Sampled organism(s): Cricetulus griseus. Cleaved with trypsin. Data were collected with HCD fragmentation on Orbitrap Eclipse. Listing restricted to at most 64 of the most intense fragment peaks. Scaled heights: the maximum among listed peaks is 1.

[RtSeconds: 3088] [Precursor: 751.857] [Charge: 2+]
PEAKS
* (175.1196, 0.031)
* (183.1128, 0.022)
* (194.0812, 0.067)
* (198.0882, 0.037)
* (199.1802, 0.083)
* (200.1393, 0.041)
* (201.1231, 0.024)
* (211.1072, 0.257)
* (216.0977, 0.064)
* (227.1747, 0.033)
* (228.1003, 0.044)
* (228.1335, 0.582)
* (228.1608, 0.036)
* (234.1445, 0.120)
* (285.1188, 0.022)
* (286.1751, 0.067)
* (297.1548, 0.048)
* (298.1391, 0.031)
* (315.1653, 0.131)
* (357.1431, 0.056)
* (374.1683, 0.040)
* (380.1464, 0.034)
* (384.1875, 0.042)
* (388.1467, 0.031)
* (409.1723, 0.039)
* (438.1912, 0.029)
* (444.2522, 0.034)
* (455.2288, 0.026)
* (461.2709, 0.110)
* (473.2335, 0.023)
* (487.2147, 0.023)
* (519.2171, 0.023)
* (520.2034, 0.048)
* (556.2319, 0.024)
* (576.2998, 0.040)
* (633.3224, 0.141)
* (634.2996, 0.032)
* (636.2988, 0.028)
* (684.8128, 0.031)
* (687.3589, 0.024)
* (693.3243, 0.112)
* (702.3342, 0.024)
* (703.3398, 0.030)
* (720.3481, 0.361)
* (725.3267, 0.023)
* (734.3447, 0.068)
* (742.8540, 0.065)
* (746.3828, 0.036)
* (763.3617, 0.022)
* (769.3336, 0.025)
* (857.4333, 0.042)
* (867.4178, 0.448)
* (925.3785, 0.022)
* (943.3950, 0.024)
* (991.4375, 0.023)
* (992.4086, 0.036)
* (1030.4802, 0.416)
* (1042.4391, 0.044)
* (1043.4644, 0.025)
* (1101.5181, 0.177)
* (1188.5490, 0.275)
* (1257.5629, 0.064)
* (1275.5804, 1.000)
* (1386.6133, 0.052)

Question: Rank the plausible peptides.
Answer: VQSSAYFSGDQVSK
Posterior probability: 99%

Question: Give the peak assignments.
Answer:
1275.58  y12
228.13  b2
867.42  y8
1030.48  y9
720.35  y7
1188.55  y11
211.11  b2-NH3
1101.52  y10
633.32  y6
315.17  b3
234.14  y2
693.32  y13-H2O++
461.27  y4
742.85  precursor-H2O++
216.10  internal QS
1257.56  y12-H2O
1386.61  y13-NH3
297.15  b3-H2O
1042.44  b10
384.19  b4-H2O
200.14  a2
576.30  y5
374.17  internal QSSA
409.17  internal SSAY
198.09  internal QS-H2O
298.14  b3-NH3
388.15  internal SGDQ
636.30  b6
473.23  b5

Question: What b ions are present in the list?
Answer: b2, b3, b5, b6 and b10.

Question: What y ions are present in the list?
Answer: y2, y4, y5, y6, y7, y8, y9, y10, y11 and y12.

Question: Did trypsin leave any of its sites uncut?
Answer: Zero.